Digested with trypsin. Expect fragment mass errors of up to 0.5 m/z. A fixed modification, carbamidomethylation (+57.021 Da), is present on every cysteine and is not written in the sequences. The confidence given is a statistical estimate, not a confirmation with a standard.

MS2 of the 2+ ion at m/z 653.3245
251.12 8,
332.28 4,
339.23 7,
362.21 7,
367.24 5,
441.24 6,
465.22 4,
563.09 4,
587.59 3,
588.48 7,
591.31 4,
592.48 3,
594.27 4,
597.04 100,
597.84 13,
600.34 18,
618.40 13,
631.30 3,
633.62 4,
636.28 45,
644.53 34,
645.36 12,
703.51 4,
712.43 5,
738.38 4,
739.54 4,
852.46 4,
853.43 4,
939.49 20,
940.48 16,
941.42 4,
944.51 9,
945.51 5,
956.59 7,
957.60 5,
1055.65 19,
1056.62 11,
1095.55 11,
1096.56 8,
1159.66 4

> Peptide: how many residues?
A total of 12 residues.

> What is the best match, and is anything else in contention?
LPGVSNFNDTNK
P(correct): 99%

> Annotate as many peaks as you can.
597.04 y11(2+), 644.53 p-18(2+), 939.49 y8, 1095.55 y10, 944.51 b9, 1096.56 y10 iso1, 339.23 a4, 362.21 y3, 945.51 b9 iso1, 367.24 b4, 852.46 y7, 738.38 y6, 591.31 y5, 1159.66 b11

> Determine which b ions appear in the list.
b4, b9 and b11.